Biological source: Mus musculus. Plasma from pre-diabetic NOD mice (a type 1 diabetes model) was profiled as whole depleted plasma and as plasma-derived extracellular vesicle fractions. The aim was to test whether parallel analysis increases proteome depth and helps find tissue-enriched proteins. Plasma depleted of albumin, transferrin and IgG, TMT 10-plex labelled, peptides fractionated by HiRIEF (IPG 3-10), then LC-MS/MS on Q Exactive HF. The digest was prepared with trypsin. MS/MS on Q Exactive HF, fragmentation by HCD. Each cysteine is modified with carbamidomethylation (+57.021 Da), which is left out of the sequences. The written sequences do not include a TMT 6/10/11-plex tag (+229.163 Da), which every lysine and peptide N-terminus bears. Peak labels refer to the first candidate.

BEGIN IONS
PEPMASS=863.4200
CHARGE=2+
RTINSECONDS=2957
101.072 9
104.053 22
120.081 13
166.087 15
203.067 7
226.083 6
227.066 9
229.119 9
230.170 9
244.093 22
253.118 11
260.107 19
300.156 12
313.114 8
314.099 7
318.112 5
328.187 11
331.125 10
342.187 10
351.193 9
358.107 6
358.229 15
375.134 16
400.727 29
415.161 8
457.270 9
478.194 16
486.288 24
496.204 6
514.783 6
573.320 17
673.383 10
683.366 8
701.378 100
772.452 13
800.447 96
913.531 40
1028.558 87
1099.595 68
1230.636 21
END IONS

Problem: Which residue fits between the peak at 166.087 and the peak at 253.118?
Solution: Gap: 87.031 | Match: serine (S) | Residue mass: 87.032

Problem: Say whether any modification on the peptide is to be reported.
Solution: No.

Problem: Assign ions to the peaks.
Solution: y1 = 166.09; y2 = 253.12; y4 = 496.20; b1 = 358.23; b2 = 486.29; b3 = 573.32; b4 = 701.38; b5 = 800.45; b6 = 913.53; b7 = 1028.56; b8 = 1099.60; b9 = 1230.64; y4-H2O = 478.19; b4-H2O = 683.37; a4 = 673.38; a5 = 772.45; DS internal = 203.07; LD internal = 229.12; QD internal = 244.09; MQ internal = 260.11; LDA internal = 300.16; QDS-H2O internal = 313.11; DAM internal = 318.11; VLD internal = 328.19; QDS internal = 331.13; MQD internal = 375.13; imm(Q) = 101.07; imm(M) = 104.05; imm(F) = 120.08; tag ion = 230.17

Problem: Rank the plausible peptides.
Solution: QQSQVLDAMQDSF [0.99]

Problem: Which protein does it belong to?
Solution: Clusterin (Clu, Q06890), residues 167 to 179.

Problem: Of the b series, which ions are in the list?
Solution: b1, b2, b3, b4, b5, b6, b7, b8 and b9.

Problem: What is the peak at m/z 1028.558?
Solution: The identity of the m/z 1028.558 peak is b7: the first 7 residues (QQSQVLD), charge 1+.